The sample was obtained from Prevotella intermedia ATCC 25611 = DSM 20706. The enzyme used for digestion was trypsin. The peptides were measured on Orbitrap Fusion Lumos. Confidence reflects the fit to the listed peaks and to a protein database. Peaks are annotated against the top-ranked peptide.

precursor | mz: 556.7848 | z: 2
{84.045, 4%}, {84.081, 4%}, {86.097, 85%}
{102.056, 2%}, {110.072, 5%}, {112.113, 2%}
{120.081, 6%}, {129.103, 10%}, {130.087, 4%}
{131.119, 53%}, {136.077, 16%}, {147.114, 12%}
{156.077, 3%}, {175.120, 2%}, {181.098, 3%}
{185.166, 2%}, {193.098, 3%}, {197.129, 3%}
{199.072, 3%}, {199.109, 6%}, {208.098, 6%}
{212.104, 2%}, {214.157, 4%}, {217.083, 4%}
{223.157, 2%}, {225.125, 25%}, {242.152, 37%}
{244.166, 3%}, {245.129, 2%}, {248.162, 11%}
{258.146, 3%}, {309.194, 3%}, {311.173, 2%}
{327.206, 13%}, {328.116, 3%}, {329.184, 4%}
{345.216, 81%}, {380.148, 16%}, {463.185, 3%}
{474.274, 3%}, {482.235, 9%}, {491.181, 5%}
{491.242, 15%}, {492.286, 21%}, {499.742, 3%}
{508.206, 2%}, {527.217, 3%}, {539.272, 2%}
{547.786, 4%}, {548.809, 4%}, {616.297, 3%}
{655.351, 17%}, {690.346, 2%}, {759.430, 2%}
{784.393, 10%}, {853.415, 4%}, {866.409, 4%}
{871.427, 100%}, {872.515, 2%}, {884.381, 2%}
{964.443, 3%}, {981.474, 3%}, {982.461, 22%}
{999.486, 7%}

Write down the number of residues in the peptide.
Number of residues: 9.

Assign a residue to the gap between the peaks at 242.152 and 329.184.
Taking the difference yields 87.032, in agreement with serine (S), residue mass 87.032.

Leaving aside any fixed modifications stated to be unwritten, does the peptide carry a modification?
No, none to report.

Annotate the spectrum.
84.045 is E-H2O immonium, 84.081 is K-NH3 immonium, 86.097 is L/I immonium, 102.056 is E immonium, 120.081 is F immonium, 129.103 is y1-H2O, 130.087 is y1-NH3, 136.077 is Y immonium, 147.114 is y1, 181.098 is PT-H2O internal, 199.072 is SE-H2O internal, 199.109 is PT internal, 214.157 is a2, 217.083 is SE internal, 225.125 is b2-NH3, 242.152 is b2, 245.129 is FP internal, 248.162 is y2, 311.173 is b3-H2O, 327.206 is y3-H2O, 329.184 is b3, 345.216 is y3, 380.148 is SEY internal, 474.274 is y4-H2O, 491.242 is y8-H2O²⁺, 492.286 is y4, 508.206 is QSEY internal, 527.217 is SEYF internal, 547.786 is parent-H2O²⁺, 655.351 is y5, 784.393 is y6, 853.415 is y7-H2O, 871.427 is y7, 981.474 is y8-H2O, 982.461 is y8-NH3, 999.486 is y8

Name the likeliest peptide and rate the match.
LQSEYFPTK, 99%

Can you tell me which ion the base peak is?
Peak at m/z 871.427, assigned y7: the last 7 residues (SEYFPTK), charge 1+.

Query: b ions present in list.
b2 and b3.

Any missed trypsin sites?
Count: 0.

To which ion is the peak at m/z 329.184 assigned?
The ion at m/z 329.184 is b3, corresponding to the first 3 residues (LQS), charge 1+.